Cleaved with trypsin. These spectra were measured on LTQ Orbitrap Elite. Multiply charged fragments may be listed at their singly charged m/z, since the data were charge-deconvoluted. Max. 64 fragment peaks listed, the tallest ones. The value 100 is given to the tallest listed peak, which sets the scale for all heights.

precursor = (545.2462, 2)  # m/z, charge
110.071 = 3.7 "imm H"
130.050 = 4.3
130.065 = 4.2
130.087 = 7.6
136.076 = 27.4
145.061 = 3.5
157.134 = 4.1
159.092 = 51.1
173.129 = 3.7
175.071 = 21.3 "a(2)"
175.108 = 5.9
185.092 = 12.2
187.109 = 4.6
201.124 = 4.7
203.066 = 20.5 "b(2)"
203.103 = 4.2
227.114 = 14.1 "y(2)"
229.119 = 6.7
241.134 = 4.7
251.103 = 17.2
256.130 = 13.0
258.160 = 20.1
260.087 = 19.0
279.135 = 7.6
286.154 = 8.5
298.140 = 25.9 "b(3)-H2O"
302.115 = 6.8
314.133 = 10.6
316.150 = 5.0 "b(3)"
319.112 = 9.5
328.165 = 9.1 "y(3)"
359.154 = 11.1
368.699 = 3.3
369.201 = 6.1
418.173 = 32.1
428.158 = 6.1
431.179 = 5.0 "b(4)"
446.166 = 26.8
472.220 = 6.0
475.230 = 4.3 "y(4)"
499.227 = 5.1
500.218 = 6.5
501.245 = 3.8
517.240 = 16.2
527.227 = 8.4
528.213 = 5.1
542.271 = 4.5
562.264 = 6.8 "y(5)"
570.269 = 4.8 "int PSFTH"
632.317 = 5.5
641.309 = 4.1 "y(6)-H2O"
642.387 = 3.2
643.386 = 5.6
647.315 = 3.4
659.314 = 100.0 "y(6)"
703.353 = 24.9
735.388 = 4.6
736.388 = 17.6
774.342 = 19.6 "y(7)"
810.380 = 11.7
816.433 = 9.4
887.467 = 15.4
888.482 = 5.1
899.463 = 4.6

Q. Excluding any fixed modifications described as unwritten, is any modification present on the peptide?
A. Modifications to report: none.

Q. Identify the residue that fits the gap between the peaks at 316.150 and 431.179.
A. Delta = 115.029; match: aspartate (D) (residue mass 115.027).

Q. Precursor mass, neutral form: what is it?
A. Neutral mass = 2 × (m/z − 1.00728) = 1088.478 Da.

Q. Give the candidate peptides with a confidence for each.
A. DSLDPSFTHA
P(correct): 99%

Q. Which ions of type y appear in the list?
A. y2, y3, y4, y5, y6 and y7.

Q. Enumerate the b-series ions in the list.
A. b2, b3 and b4.

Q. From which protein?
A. KH domain-containing, RNA-binding, signal transduction-associated protein 1 (KHDRBS1, Q07666), residues 112 to 121; number of other genes with the same peptide: 1.

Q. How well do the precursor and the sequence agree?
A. The theoretical m/z is 545.2460, which gives an error of +0.4 ppm.